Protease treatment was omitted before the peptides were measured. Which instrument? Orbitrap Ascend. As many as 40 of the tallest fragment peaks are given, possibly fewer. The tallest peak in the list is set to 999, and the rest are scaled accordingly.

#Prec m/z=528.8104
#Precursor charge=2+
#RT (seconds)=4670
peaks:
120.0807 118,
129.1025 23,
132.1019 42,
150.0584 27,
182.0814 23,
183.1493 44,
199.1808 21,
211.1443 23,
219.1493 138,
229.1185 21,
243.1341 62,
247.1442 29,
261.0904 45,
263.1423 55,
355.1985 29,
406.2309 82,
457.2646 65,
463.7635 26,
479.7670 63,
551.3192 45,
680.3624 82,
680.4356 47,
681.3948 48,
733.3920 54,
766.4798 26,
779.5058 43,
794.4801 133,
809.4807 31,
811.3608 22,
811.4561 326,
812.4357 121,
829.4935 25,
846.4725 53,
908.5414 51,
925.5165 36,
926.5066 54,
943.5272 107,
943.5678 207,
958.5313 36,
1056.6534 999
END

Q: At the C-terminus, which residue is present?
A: Residue: leucine or isoleucine (L/I).

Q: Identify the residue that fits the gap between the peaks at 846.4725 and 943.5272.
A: Gap 97.0547: proline (P), residue mass 97.0528.

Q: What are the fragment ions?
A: y(1) +L 132.1019, y(2) +M 263.1423, y(6) 733.3920, y(7) +I 846.4725, y(8) +P 943.5272, b(2) +IP 211.1443, b(7) 794.4801, b(8) +M 925.5165, y(8)-NH3 926.5066, a(2) 183.1493, a(7) 766.4798

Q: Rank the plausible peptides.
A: IPIKNVEML, probability 0.99

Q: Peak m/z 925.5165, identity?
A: The m/z 925.5165 peak is b(8), meaning the first 8 residues (IPIKNVEM), charge 1+.

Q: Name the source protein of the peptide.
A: Hephaestin (HEPH, Q9BQS7), residues 1100 to 1108.